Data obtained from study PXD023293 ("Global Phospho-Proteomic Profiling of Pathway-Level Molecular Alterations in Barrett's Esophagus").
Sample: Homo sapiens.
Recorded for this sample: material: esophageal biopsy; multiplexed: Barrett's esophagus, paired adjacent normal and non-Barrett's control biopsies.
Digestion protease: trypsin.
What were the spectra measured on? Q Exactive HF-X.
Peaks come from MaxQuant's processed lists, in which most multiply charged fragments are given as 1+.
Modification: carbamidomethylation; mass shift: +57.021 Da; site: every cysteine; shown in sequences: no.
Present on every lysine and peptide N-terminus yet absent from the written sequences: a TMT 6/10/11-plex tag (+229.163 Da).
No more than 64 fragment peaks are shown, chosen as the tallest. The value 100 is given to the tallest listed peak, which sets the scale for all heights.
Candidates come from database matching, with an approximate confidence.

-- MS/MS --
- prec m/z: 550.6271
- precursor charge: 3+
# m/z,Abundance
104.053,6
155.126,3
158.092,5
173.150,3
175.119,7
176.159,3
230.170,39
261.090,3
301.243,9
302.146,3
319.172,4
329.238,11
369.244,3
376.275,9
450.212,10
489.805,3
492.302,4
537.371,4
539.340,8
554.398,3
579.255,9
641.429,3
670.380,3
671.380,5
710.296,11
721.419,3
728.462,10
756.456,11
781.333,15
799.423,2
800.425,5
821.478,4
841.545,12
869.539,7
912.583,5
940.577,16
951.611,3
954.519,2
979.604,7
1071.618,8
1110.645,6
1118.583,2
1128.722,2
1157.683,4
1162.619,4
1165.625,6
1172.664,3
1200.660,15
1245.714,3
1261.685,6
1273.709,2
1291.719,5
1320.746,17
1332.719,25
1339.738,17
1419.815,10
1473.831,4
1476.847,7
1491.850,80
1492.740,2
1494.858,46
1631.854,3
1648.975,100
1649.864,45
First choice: RPVSSIAMEMSGR (prob. 99%)
PTMs: only the fixed ones; Molecular formula: C65[13C]4H121N20[15N]O21S2; Matched intensity: 35%; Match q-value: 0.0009; From protein: Mucin-21 (MUC21, Q5SSG8); Species: Homo sapiens; Observed mass: 1648.859 Da; Order taken from the database: R1-S5, S11-G12
Assignments:
imm. M 104.053
y1-NH3 158.092
y1 175.119
intact tag 230.170
y3-NH3 302.146
y3 319.172
y4 450.212
a3 554.398
y5 579.255
y6 710.296
a5 728.462
b5 756.456
y7 781.333
a6 841.545
b6 869.539
a7 912.583
b7 940.577
b8 1071.618
a9 1172.664
b9 1200.660
prec 1649.864